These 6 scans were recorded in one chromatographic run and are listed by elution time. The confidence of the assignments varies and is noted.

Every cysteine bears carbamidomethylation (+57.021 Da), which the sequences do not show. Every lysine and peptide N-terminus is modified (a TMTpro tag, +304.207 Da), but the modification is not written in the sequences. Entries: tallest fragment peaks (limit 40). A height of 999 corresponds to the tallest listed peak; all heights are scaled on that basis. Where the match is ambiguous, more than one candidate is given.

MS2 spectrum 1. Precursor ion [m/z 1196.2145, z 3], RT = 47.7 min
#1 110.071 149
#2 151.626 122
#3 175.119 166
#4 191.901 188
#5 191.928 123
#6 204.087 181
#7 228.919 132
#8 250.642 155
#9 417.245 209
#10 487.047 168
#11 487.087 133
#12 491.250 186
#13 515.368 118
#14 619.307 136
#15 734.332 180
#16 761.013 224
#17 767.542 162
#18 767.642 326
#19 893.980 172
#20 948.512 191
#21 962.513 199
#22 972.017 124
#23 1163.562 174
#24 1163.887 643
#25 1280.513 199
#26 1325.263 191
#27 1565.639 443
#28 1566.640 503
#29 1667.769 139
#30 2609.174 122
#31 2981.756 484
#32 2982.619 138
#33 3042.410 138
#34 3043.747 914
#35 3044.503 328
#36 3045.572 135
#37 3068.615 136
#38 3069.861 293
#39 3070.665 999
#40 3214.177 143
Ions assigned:
* 1566.64 = y14 13C
* 1565.64 = y14
* 417.25 = y3
* 962.51 = b13-H3PO4++
* 1280.51 = y11
* 734.33 = y6
* 1163.56 = precursor-H3PO4+++
* 893.98 = b12-H3PO4++
* 175.12 = y1
* 110.07 = Imm-H
* 619.31 = y5
Candidate: MKSS(+79.97)SSVTTSEAHPSTPCSSDDSDLER, probability 20%; alternatively MKSSS(+79.97)SVTTSEAHPSTPCSSDDSDLER, probability 20%; alternatively MKS(+79.97)SSSVTTSEAHPSTPCSSDDSDLER, probability 15%; alternatively MKSSSS(+79.97)VTTSEAHPSTPCSSDDSDLER, probability 15%

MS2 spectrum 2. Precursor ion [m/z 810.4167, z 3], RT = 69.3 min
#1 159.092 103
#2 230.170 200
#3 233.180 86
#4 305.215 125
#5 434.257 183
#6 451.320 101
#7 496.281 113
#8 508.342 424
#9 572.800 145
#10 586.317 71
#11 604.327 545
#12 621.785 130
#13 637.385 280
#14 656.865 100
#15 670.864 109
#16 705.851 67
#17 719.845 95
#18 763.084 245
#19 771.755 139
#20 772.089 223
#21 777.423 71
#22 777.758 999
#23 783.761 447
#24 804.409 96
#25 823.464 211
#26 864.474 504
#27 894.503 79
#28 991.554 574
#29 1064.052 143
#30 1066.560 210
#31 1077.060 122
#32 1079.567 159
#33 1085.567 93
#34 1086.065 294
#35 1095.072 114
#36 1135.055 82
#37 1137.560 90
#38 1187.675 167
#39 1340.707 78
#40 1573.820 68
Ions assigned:
* 777.76 = precursor-H3PO4+++
* 991.55 = y6
* 604.33 = b3-H3PO4
* 864.47 = y13++
* 508.34 = y2
* 637.39 = y3
* 823.46 = y4
* 434.26 = b1
* 1187.68 = y8
* 572.80 = b8-H3PO4++
* 621.79 = b8++
* 305.22 = intact tag
* 496.28 = y6++
* 670.86 = b10-H3PO4++
* 159.09 = Imm-W
* 451.32 = y1
* 804.41 = precursor-H2O+++
* 719.85 = b10++
* 894.50 = y5
* 1340.71 = b10-H3PO4
Candidate: ETS(+79.97)PTRGEPVPAWEGK, probability 95%

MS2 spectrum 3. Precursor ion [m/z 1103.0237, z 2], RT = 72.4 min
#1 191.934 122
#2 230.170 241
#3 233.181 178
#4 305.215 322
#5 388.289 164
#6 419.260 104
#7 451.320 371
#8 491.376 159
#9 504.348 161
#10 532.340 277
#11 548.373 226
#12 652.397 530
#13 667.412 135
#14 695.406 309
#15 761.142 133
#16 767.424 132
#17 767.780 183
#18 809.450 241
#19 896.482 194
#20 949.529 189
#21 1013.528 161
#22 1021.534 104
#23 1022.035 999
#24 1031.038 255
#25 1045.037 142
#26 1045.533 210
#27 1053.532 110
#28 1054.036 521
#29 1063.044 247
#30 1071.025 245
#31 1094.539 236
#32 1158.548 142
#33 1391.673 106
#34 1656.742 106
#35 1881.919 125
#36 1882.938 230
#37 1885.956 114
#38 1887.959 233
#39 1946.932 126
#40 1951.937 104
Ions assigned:
* 652.40 = y3
* 1054.04 = precursor-H3PO4++
* 451.32 = y1
* 305.22 = intact tag
* 695.41 = b4
* 532.34 = b3
* 1071.03 = precursor-CH4SO++
* 809.45 = b5
* 896.48 = b6
* 949.53 = y6-H3PO4
* 504.35 = a3
* 1158.55 = b8
* 667.41 = a4
* 767.42 = y4
* 1656.74 = b13-H3PO4
* 419.26 = b2
Candidate: GGLYNSM(+15.99)DS(+79.97)LDSNK, probability 99%

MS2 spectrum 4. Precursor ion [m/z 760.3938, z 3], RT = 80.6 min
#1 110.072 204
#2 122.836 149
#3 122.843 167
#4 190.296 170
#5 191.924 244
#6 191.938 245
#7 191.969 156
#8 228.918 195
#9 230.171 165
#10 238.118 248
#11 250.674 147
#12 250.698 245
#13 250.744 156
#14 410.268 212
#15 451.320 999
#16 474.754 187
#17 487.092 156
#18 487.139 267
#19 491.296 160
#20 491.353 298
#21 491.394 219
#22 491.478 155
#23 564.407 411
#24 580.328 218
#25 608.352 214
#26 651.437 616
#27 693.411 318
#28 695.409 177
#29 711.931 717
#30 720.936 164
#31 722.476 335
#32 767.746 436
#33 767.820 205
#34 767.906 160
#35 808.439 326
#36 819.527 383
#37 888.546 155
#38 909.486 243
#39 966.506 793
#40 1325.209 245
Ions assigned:
* 451.32 = y1
* 966.51 = b7
* 651.44 = y3
* 564.41 = y2
* 819.53 = y5
* 722.48 = y4
* 808.44 = b5
* 693.41 = b4
* 909.49 = b6
* 580.33 = b3
* 608.35 = y9-H3PO4++
* 410.27 = y5++
* 888.55 = y6-H3PO4
Candidate: STSIDTGPTES(+79.97)PASLK, probability 95%

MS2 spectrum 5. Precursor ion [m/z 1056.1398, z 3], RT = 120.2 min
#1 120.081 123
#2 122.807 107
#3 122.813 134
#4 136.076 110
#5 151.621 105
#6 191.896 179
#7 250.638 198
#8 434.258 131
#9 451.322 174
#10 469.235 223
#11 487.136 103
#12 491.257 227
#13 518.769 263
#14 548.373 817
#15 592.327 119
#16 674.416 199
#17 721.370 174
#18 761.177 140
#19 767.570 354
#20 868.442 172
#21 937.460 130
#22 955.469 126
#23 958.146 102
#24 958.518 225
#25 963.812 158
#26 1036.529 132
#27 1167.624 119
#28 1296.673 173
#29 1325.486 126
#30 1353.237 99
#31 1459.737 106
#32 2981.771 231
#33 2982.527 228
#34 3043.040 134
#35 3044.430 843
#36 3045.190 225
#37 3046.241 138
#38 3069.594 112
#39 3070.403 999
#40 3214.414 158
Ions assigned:
* 548.37 = y2
* 674.42 = y4-H3PO4
* 451.32 = y1
* 721.37 = b4
* 1296.67 = b9
* 868.44 = b5
* 1036.53 = b7-H2O
* 434.26 = b1
* 937.46 = b6-H2O
* 955.47 = b6
* 120.08 = Imm-F
* 1167.62 = b8
* 592.33 = b3
* 136.08 = Imm-Y
* 1459.74 = b10
Candidate: ESAEFSVLEYSEM(+15.99)GSS(+79.97)FNGS(+79.97)PK, probability 40%; alternatively ESAEFSVLEYSEM(+15.99)GS(+79.97)SFNGS(+79.97)PK, probability 35%; alternatively ESAEFSVLEYS(+79.97)EM(+15.99)GSSFNGS(+79.97)PK, probability 20%

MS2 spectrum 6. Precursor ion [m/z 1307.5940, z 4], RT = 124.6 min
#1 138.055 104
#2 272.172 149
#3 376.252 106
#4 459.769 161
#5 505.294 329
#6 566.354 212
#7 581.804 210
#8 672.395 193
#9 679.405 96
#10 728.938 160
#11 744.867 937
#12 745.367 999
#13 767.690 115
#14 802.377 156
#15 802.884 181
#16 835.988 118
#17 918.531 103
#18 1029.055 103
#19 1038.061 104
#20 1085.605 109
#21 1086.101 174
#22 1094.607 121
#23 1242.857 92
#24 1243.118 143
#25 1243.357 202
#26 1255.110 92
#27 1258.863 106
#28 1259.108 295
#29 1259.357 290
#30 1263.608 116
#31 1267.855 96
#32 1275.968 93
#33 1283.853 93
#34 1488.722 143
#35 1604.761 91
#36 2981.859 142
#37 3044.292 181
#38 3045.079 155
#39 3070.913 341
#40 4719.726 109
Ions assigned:
* 745.37 = y12++ 13C
* 744.87 = y12++
* 505.29 = b2
* 566.35 = b5++
* 581.80 = y9++
* 672.40 = y5
* 802.88 = y13++ 13C
* 1086.10 = b15-H2O++ 13C
* 459.77 = y7++
* 728.94 = b8++
* 802.38 = y13++
* 272.17 = y2
* 1488.72 = y12
* 1094.61 = b15++
* 835.99 = b10++
* 1085.61 = b15-H2O++
* 376.25 = b1
* 1038.06 = b14++
* 918.53 = y7
* 1029.06 = b14-H2O++
* 679.41 = b7++
Candidate: AEPPKPEVVDSTESIPVS(+79.97)DEDS(+79.97)DAM(+15.99)VDDPNDEDFVPFRPR, probability 35%; alternatively AEPPKPEVVDS(+79.97)TESIPVSDEDS(+79.97)DAM(+15.99)VDDPNDEDFVPFRPR, probability 15%; alternatively AEPPKPEVVDS(+79.97)TESIPVS(+79.97)DEDSDAM(+15.99)VDDPNDEDFVPFRPR, probability 10%; alternatively AEPPKPEVVDSTES(+79.97)IPVSDEDS(+79.97)DAM(+15.99)VDDPNDEDFVPFRPR, probability 10%

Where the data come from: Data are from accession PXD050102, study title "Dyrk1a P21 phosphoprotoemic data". The sample was taken from Mus musculus. Sample conditions: material: whole brain; time: postnatal day 21; extract: phosphopeptide immunoaffinity enrichment. Proteolysis was carried out with trypsin. Spectra from Orbitrap Fusion, fragmentation method HCD.